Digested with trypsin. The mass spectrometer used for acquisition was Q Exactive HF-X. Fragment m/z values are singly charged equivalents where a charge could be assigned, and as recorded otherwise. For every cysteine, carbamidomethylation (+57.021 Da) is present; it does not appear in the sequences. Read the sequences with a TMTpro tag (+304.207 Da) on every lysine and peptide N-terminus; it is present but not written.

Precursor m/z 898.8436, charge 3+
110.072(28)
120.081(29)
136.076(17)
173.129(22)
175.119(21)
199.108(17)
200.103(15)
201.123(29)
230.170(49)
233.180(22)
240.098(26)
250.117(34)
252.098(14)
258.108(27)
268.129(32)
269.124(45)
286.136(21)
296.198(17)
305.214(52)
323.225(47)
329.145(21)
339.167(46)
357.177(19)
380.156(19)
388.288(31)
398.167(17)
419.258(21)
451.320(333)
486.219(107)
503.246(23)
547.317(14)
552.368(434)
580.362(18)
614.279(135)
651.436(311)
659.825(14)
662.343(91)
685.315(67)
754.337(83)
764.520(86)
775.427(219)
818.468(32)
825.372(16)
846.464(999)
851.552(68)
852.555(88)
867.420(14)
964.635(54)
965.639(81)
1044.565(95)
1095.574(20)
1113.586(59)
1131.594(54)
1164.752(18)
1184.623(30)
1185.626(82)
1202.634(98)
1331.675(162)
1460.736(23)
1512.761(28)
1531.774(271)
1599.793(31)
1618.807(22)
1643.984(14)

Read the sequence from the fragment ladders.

A neutral mass of 2693.509 Da follows from the precursor at m/z 898.8436 with charge 3+.

y series | from C-terminus | start H2O + H+ (19.018):
y1 451.320: +432.302 = K(+304.21)
y2 552.368: +101.048 = T
y3 651.436: +99.068 = V
y4 764.520: +113.084 = L/I
y5 851.552: +87.032 = S
y6 964.635: +113.083 = L/I
y8 1164.752: +200.117 = possibly L/I + S, or T + V
Subtracting the last y ion from MH+: 1529.76 = residues left unassigned

b series, read from the N-terminus, beginning at a proton (1.007):
b1 419.258: +418.251 = N with the terminal +304.21
b2 547.317: +128.059 = Q
b3 662.343: +115.026 = D
b4 775.427: +113.084 = L/I
b5 846.464: +71.037 = A
b7 1044.565: +198.101 = possibly P + T
b8 1131.594: +87.029 = S
b9 1202.634: +71.040 = A
b10 1331.675: +129.041 = E

The complement of y 1164.752 lies 199.10 from b 1331.675: possibly A + Q

That gives NQDLA(198.101 Da)SAE(199.10 Da)(200.117 Da)LSLVTK; these steps do not settle the rest. Read L as L or I.

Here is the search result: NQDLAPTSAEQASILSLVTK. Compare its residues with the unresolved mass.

- PT: calculated 198.100, observed 198.101
- QA: calculated 199.096, observed 199.10
- SI: calculated 200.116, observed 200.117
Peptide mass: 2693.510 Da (calculated).

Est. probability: 0.99
Peak identities: internal SI-CO (173.129); internal PT (199.108); internal QA (200.103); internal SI (201.123); internal EQ-H2O (240.098); internal EQ (258.108); internal PTS-H2O (268.129); internal PTS (286.136); whole tag (305.214); internal AEQ (329.145); internal QDL (357.177); b1+ (419.258); y1+ (451.320); internal PTSAE (486.219); b2+ (547.317); y2+ (552.368); internal PTSAEQ (614.279); y3+ (651.436); b3+ (662.343); y4+ (764.520); b4+ (775.427); a5+ (818.468); b5+ (846.464); y5+ (851.552); y6+ (964.635); b7+ (1044.565); b8-H2O+ (1113.586); b8+ (1131.594); y8+ (1164.752); b9-H2O+ (1184.623); b9+ (1202.634); b10+ (1331.675); b12-H2O+ (1512.761); b13-H2O+ (1599.793)